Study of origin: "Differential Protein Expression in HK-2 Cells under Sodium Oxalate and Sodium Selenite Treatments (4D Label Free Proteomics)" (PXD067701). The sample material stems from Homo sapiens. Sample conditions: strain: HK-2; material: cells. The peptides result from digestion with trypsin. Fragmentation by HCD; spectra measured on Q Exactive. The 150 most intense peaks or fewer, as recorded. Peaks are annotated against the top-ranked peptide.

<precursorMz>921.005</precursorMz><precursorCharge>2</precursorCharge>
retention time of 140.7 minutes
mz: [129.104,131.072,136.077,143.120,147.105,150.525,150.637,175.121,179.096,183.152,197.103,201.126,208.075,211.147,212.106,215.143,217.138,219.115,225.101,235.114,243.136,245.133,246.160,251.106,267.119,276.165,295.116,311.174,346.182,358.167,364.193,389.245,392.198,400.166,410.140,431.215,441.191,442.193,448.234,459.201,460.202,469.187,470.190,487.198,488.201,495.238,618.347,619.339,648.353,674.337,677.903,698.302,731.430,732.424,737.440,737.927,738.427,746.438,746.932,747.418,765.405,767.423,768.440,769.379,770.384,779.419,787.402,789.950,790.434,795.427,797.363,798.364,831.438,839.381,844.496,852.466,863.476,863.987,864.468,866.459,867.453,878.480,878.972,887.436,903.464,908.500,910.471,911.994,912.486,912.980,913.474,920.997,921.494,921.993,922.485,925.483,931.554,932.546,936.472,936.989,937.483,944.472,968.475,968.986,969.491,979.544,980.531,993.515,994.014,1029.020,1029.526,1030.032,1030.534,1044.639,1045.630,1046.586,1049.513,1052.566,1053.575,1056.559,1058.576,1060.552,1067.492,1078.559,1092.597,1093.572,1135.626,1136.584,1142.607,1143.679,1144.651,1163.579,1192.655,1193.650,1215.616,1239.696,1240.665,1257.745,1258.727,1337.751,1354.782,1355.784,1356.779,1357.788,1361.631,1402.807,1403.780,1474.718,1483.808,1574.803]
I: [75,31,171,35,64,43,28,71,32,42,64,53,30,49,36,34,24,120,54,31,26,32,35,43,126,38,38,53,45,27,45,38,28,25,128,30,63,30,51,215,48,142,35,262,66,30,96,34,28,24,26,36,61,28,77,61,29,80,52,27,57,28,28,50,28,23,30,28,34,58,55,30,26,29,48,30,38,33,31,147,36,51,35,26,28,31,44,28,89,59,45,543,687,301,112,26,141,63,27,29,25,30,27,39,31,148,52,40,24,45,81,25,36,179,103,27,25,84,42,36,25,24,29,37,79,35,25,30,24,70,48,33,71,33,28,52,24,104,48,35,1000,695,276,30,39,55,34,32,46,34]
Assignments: y1 175.12 | y3 448.23 | y5 618.35 | y6 731.43 | y7 844.50 | y8 931.55 | y9 1044.64 | y10 1143.68 | y11 1257.75 | y12 1354.78 | y12++ 677.90 | y13++ 746.44 | y14++ 789.95 | y15++ 863.48 | b4 487.20 | b6 698.30 | b7 797.36 | y3-NH3 431.22 | y12-NH3 1337.75 | y13-H2O++ 737.44 | y13-NH3++ 737.93 | b4-H2O 469.19 | a2 235.11 | a4 459.20 | p-H2O++ 911.99 | p-NH3++ 912.49 | p++ 921.00 | int(PNV) 311.17 | a4 13C 460.20 | b4-H2O 13C 470.19 | b4 13C 488.20 | y13-NH3++ 13C 738.43 | b7 13C 798.36 | p-NH3++ 13C 912.98 | p-NH3++ 13C2 913.47 | p++ 13C 921.49 | p++ 13C2 921.99 | y12 13C 1355.78 | y12 13C2 1356.78 | y12 13C3 1357.79
Candidate: DFSHPNVLSLLGIC(+57.02)LR (99%)
Modifications: carbamidomethylation on C14
Backbone bonds with an ion: 13 of 15
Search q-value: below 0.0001
Protein match: Hepatocyte growth factor receptor (MET, P08581)
Location: 1133-1148
Neutral mass: 1839.995 Da
Order not shown by the fragments: G12-I13, C14-L15